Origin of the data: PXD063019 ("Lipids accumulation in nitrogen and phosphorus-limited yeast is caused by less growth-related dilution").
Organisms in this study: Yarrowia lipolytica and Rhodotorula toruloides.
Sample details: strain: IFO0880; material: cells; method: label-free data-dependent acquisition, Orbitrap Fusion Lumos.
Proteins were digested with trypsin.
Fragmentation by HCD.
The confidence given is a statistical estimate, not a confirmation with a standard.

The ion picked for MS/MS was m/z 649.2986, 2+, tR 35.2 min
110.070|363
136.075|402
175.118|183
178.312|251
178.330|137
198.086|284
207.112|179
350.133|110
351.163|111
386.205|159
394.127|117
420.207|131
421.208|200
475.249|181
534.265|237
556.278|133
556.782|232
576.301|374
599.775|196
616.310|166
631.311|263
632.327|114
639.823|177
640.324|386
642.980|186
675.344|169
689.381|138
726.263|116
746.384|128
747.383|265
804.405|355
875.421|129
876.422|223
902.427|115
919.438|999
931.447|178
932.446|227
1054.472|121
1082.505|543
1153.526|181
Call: GSAYDDLTAEQK
Confidence: 0.99
Modified residues: none; Formula: C54H84N14O23; Matched intensity: 42%; Backbone bonds with an ion: 7 of 11; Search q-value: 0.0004; Neutral mass: 1296.583 Da
Assigned peaks: 136.075 Y immonium, 198.086 b(3)-H2O, 350.133 internal AYD, 386.205 y(3)-H2O, 475.249 y(4), 576.301 y(5), 689.381 y(6), 804.405 y(7), 902.427 y(8)-NH3, 919.438 y(8), 1082.505 y(9), 1153.526 y(10)